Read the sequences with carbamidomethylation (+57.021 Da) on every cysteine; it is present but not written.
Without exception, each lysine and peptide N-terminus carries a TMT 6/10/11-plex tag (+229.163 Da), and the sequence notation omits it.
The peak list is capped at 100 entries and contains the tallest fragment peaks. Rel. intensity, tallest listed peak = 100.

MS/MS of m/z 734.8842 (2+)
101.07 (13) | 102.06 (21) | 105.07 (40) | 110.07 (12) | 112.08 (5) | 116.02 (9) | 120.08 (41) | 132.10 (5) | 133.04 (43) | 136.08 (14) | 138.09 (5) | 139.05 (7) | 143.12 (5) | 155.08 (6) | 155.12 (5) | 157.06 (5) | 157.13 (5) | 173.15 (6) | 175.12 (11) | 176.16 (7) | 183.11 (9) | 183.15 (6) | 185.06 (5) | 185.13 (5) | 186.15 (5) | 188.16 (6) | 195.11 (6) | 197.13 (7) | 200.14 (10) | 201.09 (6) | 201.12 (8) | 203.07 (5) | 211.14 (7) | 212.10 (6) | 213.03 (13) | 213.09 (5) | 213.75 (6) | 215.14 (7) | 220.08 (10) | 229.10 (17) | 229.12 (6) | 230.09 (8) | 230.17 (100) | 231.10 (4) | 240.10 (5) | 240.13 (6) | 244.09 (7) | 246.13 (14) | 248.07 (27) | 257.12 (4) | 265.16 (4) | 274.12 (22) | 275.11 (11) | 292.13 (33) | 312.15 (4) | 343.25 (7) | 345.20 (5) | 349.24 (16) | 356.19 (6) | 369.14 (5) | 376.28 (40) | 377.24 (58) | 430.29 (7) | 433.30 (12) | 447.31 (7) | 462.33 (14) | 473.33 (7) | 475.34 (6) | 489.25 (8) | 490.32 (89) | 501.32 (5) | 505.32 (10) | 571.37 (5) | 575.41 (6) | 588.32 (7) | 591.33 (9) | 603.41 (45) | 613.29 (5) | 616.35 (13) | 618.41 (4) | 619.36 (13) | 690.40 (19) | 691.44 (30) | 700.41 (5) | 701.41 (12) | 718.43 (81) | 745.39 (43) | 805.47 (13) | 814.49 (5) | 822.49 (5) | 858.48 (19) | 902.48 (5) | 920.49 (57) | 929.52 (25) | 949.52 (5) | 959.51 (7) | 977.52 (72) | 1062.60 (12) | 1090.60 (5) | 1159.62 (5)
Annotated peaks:
132.10 y1 +L
292.13 y2 +C
377.24 b1 +F
490.32 b2 +L
603.41 b3 +L
718.43 b4 +D
805.47 b5 +S
920.49 b6 +D
977.52 b7 +G
1090.60 b8 +L
274.12 y2-H2O
902.48 b6-H2O
959.51 b7-H2O
1159.62 b9-H2O
349.24 a1
462.33 a2
575.41 a3
949.52 a7
1062.60 a8
120.08 imm. F
133.04 imm. C(cam)
230.17 whole tag
Suggested sequence: FLLDSDGLSCL (prob. 0.99)
Modifications: only the fixed ones; Molecular formula: C62[13C]4H106N13[15N]O21S; Monoisotopic mass: 1467.7482 Da; Precursor mass error: +3.8 ppm; Matched intensity: 49%; Protein match: Large ribosomal subunit protein mL46 (Mrpl46, Q9EQI8); Protein positions: 273-283; Residues whose order the peaks leave open: none

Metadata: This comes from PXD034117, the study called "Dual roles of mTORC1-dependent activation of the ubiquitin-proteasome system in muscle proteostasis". Species: Mus musculus. Recorded for this sample: material: skeletal muscle. Protease used: trypsin. The instrument was Q Exactive HF.